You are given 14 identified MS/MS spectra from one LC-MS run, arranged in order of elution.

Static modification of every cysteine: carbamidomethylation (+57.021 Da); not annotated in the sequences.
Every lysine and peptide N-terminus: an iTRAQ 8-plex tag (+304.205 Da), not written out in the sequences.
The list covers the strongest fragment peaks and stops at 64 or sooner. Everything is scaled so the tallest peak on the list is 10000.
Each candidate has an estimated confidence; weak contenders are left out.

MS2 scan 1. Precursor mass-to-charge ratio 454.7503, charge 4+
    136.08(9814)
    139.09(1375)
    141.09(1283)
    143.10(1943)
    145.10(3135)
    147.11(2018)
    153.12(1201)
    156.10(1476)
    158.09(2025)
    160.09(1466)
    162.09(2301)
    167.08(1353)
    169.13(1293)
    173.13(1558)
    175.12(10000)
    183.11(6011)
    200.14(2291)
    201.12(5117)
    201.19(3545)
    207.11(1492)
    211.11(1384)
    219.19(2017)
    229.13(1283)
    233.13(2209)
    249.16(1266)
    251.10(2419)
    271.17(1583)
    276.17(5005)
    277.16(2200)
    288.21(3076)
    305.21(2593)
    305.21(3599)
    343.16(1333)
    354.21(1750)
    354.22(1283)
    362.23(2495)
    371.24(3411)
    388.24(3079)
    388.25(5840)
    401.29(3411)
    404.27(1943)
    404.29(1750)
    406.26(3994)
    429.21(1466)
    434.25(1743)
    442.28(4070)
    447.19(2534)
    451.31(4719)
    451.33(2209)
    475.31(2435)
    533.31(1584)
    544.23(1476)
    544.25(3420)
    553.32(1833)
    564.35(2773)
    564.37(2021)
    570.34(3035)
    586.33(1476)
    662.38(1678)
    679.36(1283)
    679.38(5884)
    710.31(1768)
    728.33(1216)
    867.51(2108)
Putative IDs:
1. TPPYADPSLQAPVR (prob. 0.90)
Elemental formula: C75[13C]7H130N21[15N]O24
Matched intensity: 31%
Organism: Felis catus
Residues whose order the peaks leave open: P2-D6, P7-L9, P12-V13
What each peak is: imm. Y 136.08; y1-NH3+ 158.09; y1+ 175.12; y5-NH3++ 277.16; cleaved tag 305.21; y3-NH3+ 354.21; y3+ 371.24; b1+ 406.26; internal PPYA 429.21; y8++ 434.25; y4+ 442.28; a2+ 475.31; y5-NH3+ 553.32; y5+ 570.34; y8+ 867.51

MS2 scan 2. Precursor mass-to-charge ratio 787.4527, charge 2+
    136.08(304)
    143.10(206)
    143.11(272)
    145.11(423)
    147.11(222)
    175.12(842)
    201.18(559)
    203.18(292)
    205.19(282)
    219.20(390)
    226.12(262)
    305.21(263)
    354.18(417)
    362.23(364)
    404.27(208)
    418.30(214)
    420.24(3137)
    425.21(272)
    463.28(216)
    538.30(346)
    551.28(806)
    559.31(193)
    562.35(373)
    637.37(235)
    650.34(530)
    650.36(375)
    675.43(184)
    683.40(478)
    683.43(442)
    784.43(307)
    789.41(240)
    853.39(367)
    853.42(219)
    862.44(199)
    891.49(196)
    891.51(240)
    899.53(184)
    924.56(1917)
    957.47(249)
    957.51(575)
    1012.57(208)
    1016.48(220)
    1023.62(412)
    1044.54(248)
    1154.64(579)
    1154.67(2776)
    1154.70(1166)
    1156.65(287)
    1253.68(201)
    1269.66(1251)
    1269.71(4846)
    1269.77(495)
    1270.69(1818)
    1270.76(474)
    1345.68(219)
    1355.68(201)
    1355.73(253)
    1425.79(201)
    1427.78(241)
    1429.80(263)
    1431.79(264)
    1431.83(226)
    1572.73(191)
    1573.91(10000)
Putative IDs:
1. GSLLSEPAIQVR (prob. 0.90)
Elemental formula: C62[13C]7H120N19[15N]O21
Matched intensity: 35%
Organism: Felis catus
Residues whose order the peaks leave open: S2-L3, S5-E6, P7-V11
What each peak is: y1+ 175.12; cleaved tag 305.21; b1+ 362.23; b3+ 562.35; b4+ 675.43; y6+ 683.43; b6+ 891.51; y9+ 1012.57; b9-H2O+ 1154.67; precursor+ 1573.91

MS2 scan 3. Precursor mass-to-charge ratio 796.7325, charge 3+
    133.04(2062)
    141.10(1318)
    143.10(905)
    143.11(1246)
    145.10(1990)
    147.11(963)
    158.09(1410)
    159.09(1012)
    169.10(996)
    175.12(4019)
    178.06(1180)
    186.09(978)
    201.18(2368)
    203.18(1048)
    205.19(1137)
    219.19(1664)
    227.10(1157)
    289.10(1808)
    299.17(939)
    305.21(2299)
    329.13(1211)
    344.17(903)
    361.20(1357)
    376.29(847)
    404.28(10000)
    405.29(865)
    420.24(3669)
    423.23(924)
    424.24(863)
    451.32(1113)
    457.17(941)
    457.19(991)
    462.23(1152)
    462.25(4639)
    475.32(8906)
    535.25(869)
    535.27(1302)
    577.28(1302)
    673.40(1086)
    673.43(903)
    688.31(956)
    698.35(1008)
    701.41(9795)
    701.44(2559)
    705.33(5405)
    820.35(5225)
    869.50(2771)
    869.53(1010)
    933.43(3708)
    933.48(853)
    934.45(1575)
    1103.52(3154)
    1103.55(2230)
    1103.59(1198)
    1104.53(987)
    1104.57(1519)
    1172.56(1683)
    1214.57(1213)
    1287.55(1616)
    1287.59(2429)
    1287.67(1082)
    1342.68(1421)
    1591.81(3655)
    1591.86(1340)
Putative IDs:
1. VAPEPACQQGLLDQDTWR (prob. 0.99)
Elemental formula: C96[13C]7H162N29[15N]O33S
Matched intensity: 57%
Organism: Felis catus
Residues whose order the peaks leave open: P3-E4, P5-A6, C7-Q9
What each peak is: imm. C(cam) 133.04; y1-NH3+ 158.09; imm. W 159.09; internal AP 169.10; y1+ 175.12; internal QG 186.09; internal PE 227.10; internal CQ 289.10; internal QGL 299.17; internal PAC 329.13; y2-NH3+ 344.17; y2+ 361.20; a1+ 376.29; b1+ 404.28; y3+ 462.25; b2+ 475.32; y4+ 577.28; y5-NH3+ 688.31; b4+ 701.41; y5+ 705.33; y6+ 820.35; b6+ 869.50; y7+ 933.43; y9+ 1103.55; y10-NH3+ 1214.57; b10+ 1342.68

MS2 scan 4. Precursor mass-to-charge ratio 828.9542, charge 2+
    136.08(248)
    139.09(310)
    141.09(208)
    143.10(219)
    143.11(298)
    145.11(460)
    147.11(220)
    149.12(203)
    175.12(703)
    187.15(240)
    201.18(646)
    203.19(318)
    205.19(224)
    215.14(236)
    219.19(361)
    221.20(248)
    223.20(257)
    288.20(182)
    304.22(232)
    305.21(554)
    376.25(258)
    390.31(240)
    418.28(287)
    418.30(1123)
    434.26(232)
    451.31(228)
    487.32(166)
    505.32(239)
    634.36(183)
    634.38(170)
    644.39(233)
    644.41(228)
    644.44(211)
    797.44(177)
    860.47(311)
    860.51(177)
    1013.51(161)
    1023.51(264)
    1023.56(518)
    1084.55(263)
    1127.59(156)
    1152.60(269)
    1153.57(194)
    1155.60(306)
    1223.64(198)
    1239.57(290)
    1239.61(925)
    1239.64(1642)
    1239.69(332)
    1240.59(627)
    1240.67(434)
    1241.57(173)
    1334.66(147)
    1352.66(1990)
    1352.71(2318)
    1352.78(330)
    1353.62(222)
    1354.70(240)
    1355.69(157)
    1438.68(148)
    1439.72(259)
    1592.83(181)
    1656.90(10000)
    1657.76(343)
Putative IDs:
1. ISEYSEAAITIR (prob. 0.99)
Elemental formula: C66[13C]7H121N18[15N]O24
Matched intensity: 19%
Organism: Felis catus
Residues whose order the peaks leave open: S5-E6, I9-T10
What each peak is: imm. Y 136.08; y1+ 175.12; y2+ 288.20; a1+ 390.31; b1+ 418.30; b2-H2O+ 487.32; b2+ 505.32; b3+ 634.38; y6+ 644.41; b4+ 797.44; y8+ 860.47; b6+ 1013.51; y9+ 1023.56; b7+ 1084.55; a8+ 1127.59; y10+ 1152.60; b8+ 1155.60; y11+ 1239.61

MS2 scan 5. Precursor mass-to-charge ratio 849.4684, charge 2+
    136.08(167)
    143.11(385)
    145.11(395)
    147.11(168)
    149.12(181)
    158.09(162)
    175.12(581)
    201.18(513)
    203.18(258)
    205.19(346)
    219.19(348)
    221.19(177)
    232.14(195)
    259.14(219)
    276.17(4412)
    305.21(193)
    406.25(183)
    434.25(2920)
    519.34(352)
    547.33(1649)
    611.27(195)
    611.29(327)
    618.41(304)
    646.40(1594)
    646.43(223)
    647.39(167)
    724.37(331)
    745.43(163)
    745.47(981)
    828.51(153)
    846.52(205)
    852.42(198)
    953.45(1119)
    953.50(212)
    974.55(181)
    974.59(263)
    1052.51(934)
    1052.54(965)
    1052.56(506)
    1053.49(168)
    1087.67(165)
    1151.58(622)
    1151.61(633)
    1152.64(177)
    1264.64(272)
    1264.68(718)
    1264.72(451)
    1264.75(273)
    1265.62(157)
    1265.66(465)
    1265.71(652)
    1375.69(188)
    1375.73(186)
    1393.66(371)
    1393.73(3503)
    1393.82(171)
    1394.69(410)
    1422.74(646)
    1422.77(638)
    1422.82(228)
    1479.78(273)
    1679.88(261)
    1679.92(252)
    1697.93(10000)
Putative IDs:
1. ELVVTQLGYDTR (prob. 0.99)
Elemental formula: C68[13C]7H124N19[15N]O24
Matched intensity: 65%
Organism: Felis catus
Residues whose order the peaks leave open: G8-D10
What each peak is: imm. Y 136.08; y1-NH3+ 158.09; y1+ 175.12; y2-NH3+ 259.14; y2+ 276.17; cleaved tag 305.21; a1+ 406.25; b1+ 434.25; a2+ 519.34; b2+ 547.33; a3+ 618.41; b3+ 646.40; y6+ 724.37; b4+ 745.47; b5-H2O+ 828.51; b5+ 846.52; y7+ 852.42; y8+ 953.45; b6+ 974.59; y9+ 1052.54; b7+ 1087.67; y10+ 1151.61; y11+ 1264.68; b10+ 1422.77; precursor+ 1697.93

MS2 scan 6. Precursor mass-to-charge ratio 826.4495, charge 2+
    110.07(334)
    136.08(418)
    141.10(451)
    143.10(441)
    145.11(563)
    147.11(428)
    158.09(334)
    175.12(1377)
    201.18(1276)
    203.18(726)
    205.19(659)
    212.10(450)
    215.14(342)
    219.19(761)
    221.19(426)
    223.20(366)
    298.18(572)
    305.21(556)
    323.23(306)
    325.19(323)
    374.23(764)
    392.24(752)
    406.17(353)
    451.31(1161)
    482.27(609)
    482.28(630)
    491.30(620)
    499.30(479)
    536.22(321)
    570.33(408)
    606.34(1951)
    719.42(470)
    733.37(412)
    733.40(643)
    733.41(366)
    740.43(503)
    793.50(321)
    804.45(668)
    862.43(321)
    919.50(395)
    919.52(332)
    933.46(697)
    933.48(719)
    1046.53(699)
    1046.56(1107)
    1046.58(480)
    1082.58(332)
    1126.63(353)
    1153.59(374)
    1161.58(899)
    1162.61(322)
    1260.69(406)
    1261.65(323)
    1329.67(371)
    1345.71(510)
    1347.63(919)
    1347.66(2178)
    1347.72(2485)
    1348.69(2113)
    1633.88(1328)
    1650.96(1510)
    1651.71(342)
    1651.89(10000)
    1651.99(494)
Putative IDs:
1. SVDLAEYAPNLR (prob. 0.99)
Elemental formula: C66[13C]7H118N19[15N]O23
Matched intensity: 47%
Residues whose order the peaks leave open: P9-L11
What each peak is: imm. Y 136.08; y1-NH3+ 158.09; y1+ 175.12; cleaved tag 305.21; b1+ 392.24; y4-NH3+ 482.27; b2+ 491.30; y4+ 499.30; y5+ 570.33; b3+ 606.34; b4+ 719.42; y6+ 733.40; y7+ 862.43; b6+ 919.50; y8+ 933.48; y9+ 1046.56; b7+ 1082.58; b8+ 1153.59; y10+ 1161.58; b10-NH3+ 1347.66; precursor+ 1651.89

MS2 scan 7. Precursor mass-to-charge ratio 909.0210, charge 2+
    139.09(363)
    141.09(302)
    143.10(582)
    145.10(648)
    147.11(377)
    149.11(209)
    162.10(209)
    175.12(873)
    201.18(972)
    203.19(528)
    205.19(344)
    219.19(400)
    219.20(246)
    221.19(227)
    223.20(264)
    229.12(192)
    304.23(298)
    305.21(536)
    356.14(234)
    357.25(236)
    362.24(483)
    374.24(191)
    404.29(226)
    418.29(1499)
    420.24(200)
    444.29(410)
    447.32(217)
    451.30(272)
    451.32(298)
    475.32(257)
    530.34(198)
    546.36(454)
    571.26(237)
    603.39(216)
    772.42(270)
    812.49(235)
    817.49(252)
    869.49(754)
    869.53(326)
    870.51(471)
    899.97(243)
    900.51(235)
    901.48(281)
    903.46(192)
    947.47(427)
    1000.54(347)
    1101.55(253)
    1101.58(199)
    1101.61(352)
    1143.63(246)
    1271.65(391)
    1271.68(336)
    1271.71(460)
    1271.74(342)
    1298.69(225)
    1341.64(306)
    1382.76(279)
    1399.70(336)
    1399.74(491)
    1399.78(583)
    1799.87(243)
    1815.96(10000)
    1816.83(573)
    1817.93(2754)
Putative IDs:
1. IQGLTVEQAEAVVR (prob. 0.99)
Elemental formula: C72[13C]7H137N22[15N]O25
Matched intensity: 18%
Organism: Felis catus
Residues whose order the peaks leave open: Q8-E10, A11-V13
What each peak is: y1+ 175.12; cleaved tag 305.21; b1+ 418.29; y4+ 444.29; b2+ 546.36; b3+ 603.39; y7+ 772.42; b5+ 817.49; precursor-NH3++ 900.51; y8+ 901.48; y9+ 1000.54; y10+ 1101.58; y12+ 1271.68; y13+ 1399.74

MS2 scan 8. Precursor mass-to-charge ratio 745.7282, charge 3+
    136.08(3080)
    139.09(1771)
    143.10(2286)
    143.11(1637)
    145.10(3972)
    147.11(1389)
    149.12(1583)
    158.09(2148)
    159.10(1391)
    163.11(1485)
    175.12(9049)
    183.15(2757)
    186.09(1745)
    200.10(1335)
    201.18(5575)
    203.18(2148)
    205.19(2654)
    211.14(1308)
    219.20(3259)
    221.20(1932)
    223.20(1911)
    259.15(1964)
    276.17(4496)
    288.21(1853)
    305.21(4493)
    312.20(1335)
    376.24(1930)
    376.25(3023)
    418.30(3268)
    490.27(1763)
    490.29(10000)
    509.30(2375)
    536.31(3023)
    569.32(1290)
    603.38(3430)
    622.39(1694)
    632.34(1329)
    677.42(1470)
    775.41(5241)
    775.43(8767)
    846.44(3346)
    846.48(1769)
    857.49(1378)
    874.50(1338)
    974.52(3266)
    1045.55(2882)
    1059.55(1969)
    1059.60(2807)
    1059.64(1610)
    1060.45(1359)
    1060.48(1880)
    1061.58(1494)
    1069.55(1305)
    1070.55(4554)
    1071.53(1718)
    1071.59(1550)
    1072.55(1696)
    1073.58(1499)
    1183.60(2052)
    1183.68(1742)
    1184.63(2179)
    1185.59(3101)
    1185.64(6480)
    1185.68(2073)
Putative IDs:
1. ANIGDAQAMGQQPITFLR (prob. 0.99)
Elemental formula: C90[13C]7H159N28[15N]O29S
Matched intensity: 33%
Organism: Felis catus
Residues whose order the peaks leave open: G4-D5, A6-Q7, G10-Q11, Q12-I14, T15-F16
What each peak is: y1-NH3+ 158.09; y1+ 175.12; y2+ 288.21; cleaved tag 305.21; b1+ 376.25; b2+ 490.29; y4+ 536.31; b3+ 603.38; b5+ 775.43; y7-NH3+ 857.49; y7+ 874.50; b7+ 974.52; b8+ 1045.55; y9+ 1059.60

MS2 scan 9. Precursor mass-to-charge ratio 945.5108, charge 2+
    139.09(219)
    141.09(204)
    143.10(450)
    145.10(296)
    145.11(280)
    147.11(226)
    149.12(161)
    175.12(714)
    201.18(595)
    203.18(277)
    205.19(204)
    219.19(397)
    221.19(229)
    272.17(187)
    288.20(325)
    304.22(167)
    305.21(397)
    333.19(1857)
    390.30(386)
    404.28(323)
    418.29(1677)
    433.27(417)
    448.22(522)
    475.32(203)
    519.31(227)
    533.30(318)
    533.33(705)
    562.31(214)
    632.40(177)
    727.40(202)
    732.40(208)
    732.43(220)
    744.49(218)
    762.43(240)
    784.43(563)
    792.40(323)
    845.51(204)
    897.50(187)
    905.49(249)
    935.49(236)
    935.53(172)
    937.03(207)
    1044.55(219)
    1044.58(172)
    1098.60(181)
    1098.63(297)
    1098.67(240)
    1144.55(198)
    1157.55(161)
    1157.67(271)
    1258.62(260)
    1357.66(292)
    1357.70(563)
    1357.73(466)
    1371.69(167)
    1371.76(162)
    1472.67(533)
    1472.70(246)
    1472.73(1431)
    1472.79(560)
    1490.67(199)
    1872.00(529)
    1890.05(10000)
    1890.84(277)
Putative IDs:
1. LDSGDLLQQAQEIR (prob. 0.90)
Elemental formula: C73[13C]7H136N23[15N]O28
Matched intensity: 21%
Organism: Felis catus
Residues whose order the peaks leave open: S3-D5, L7-E12
What each peak is: y1+ 175.12; y2+ 288.20; cleaved tag 305.21; a1+ 390.30; b1+ 418.29; b2+ 533.33; b5+ 792.40; b6+ 905.49; y9+ 1098.63; y12+ 1357.70; y13+ 1472.73

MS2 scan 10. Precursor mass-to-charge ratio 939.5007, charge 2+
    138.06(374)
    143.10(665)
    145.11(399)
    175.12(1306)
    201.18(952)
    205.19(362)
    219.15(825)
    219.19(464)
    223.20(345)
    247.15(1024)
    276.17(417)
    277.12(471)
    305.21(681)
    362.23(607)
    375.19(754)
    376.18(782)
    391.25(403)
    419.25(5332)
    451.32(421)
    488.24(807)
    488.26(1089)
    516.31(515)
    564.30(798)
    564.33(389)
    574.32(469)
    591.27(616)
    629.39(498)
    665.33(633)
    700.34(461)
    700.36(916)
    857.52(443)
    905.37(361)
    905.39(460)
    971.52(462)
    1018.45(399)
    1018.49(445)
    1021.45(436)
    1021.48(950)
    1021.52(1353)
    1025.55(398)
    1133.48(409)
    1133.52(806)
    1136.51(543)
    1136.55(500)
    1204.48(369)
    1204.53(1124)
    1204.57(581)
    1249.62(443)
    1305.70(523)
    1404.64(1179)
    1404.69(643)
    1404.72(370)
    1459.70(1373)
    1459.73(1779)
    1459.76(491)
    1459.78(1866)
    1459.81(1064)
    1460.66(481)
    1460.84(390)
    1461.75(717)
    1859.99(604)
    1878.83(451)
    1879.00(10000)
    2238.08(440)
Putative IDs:
1. NPLLDLAAYDQQGR (prob. 0.99)
Elemental formula: C75[13C]7H132N23[15N]O26
Matched intensity: 21%
Organism: Felis catus
Residues whose order the peaks leave open: L6-D10, Q11-G13
What each peak is: y1+ 175.12; b1+ 419.25; y4+ 488.26; b2+ 516.31; b3+ 629.39; b5+ 857.52; y9+ 1021.52; y10+ 1136.55; y11+ 1249.62; y13+ 1459.76

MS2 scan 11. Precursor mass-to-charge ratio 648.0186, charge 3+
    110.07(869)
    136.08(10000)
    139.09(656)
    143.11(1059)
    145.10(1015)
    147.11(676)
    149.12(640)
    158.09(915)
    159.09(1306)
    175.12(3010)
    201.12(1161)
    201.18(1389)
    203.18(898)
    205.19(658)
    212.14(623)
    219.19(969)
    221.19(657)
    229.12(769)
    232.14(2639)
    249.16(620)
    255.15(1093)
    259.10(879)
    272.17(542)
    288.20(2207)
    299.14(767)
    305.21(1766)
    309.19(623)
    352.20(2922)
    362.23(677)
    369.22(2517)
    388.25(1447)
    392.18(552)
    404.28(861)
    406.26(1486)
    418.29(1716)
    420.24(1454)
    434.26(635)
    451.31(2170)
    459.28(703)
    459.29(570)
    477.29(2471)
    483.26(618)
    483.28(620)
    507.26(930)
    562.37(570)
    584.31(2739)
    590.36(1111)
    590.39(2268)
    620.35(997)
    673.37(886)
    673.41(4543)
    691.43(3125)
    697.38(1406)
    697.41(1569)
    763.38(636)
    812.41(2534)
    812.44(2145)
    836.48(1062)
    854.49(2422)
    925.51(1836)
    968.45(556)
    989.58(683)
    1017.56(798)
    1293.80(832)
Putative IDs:
1. TALTYYLDITNPPR (prob. 0.99)
Elemental formula: C82[13C]7H140N21[15N]O26
Matched intensity: 57%
Organism: Felis catus
Residues whose order the peaks leave open: none
What each peak is: imm. Y 136.08; y1-NH3+ 158.09; y1+ 175.12; internal LD-CO 201.12; internal LD 229.12; y2-NH3+ 255.15; y2+ 272.17; cleaved tag 305.21; y3-NH3+ 352.20; y3+ 369.22; internal YLD 392.18; b1+ 406.26; b2-H2O+ 459.29; b2+ 477.29; y4+ 483.26; y5+ 584.31; b3+ 590.39; b4-H2O+ 673.41; b4+ 691.43; y6+ 697.41; y7+ 812.41; b5-H2O+ 836.48; b5+ 854.49; y8+ 925.51; b6+ 1017.56

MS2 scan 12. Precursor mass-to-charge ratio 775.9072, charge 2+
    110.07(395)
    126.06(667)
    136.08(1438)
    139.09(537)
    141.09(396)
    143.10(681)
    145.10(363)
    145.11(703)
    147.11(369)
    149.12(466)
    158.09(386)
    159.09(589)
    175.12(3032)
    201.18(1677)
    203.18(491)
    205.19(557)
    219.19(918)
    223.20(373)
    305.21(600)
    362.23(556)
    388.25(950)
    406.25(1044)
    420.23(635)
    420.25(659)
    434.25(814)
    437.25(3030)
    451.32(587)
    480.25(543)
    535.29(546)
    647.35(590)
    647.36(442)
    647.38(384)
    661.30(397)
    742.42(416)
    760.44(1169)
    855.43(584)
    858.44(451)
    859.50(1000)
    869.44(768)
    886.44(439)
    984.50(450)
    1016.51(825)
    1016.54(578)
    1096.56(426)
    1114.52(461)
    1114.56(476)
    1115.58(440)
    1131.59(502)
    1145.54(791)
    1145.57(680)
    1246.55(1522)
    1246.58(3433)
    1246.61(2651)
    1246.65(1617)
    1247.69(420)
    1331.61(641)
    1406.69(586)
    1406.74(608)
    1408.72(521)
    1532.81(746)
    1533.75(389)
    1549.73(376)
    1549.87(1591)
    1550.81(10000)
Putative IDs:
1. TEFGFLDYVR (prob. 0.99)
Elemental formula: C66[13C]7H107N16[15N]O20
Matched intensity: 40%
Organism: Felis catus
Residues whose order the peaks leave open: G4-F5, L6-D7, Y8-V9
What each peak is: imm. Y 136.08; y1-NH3+ 158.09; y1+ 175.12; b1+ 406.25; y3-NH3+ 420.23; y3+ 437.25; b2+ 535.29; y5-H2O+ 647.35; y7+ 869.44; b5+ 886.44; y8+ 1016.51; b7-H2O+ 1096.56; b7+ 1114.56; y9+ 1145.57; precursor+ 1550.81

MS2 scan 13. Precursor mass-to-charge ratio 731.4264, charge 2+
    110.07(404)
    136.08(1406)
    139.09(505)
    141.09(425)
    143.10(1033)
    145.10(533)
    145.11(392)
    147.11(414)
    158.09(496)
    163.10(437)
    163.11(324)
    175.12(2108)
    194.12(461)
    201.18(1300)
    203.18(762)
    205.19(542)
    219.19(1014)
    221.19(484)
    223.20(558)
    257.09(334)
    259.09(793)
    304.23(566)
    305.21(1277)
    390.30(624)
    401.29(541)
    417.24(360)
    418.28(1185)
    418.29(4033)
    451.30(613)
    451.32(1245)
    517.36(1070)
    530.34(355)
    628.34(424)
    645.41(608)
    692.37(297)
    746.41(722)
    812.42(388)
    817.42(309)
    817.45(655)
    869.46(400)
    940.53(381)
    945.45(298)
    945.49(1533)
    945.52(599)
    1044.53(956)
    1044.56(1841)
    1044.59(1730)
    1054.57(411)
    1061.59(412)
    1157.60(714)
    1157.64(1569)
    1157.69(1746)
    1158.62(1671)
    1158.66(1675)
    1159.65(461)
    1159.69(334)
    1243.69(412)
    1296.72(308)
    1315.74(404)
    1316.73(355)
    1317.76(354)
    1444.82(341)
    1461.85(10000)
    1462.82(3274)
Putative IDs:
1. LVQASEELLR (prob. 0.99)
Elemental formula: C57[13C]7H112N17[15N]O20
Matched intensity: 45%
Organism: Felis catus
Residues whose order the peaks leave open: S5-E6
What each peak is: y1-NH3+ 158.09; y1+ 175.12; cleaved tag 305.21; a1+ 390.30; y3+ 401.29; b1+ 418.29; b2+ 517.36; y4+ 530.34; b3+ 645.41; y6+ 746.41; y7+ 817.45; y8+ 945.49; y9+ 1044.56; b7+ 1061.59; b8-NH3+ 1157.64; precursor+ 1461.85

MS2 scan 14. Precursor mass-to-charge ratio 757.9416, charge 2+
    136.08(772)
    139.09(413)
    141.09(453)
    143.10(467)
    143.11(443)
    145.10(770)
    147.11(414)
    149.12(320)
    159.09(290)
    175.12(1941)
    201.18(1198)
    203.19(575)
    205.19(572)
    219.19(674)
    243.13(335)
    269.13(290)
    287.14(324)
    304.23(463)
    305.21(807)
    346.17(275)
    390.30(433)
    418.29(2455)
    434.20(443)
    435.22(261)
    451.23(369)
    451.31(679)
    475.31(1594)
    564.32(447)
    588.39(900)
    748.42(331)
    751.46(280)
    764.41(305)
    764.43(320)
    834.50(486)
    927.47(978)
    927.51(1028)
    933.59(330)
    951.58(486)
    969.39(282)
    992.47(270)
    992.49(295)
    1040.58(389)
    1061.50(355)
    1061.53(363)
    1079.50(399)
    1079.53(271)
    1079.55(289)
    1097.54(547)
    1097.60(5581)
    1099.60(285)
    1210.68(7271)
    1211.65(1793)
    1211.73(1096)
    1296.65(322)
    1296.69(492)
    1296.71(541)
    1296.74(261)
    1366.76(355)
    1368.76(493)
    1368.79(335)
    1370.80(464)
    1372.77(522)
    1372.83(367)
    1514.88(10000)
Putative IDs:
1. LGIYTVLFER (prob. 0.99)
Elemental formula: C65[13C]7H115N16[15N]O18
Matched intensity: 53%
Organism: Felis catus
Residues whose order the peaks leave open: T5-V6
What each peak is: imm. Y 136.08; y1+ 175.12; y2-NH3+ 287.14; cleaved tag 305.21; a1+ 390.30; b1+ 418.29; y3-NH3+ 434.20; internal GIYT 435.22; y3+ 451.23; b2+ 475.31; y4+ 564.32; b3+ 588.39; b4+ 751.46; y6+ 764.43; b5-H2O+ 834.50; y7+ 927.51; b6-H2O+ 933.59; b6+ 951.58; y8+ 1040.58; y9+ 1097.60; b8+ 1211.73; precursor+ 1514.88

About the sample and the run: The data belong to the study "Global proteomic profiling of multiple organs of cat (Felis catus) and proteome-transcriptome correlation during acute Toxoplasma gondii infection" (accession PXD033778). Derived from Felis catus. Sample conditions: time: 7 days post-infection. Peptides were generated by digestion with trypsin. Acquisition was done on TripleTOF 5600.